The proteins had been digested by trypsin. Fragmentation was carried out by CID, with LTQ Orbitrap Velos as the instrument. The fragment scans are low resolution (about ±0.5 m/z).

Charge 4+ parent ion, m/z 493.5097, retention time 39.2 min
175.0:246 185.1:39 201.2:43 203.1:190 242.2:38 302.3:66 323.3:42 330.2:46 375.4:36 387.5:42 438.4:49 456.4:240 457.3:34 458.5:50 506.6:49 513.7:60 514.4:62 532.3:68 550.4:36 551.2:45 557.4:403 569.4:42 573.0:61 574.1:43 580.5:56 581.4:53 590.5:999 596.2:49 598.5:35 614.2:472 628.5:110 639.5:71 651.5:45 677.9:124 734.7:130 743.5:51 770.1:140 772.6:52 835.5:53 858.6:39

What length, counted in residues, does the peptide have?
It contains 17 residues.

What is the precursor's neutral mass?
Result 1970.010 Da; calc: (m/z − 1.00728) × 4.

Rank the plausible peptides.
MAVMALVTKDEHLNKDR (high, 99%)

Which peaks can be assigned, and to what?
mz,ion
175.0,y1
532.3,y4
456.4,y7^2
628.5,y10^2
677.9,y11^2
734.7,y12^2
770.1,y13^2
835.5,y14^2
557.4,y14^3
590.5,y15^3
614.2,y16^3
203.1,b2
302.3,b3
185.1,b2-H2O

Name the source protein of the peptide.
5'-deoxynucleotidase HDDC2 (A0A4X1TR79), residues 54 to 70; the same sequence is also encoded elsewhere (other genes: 5).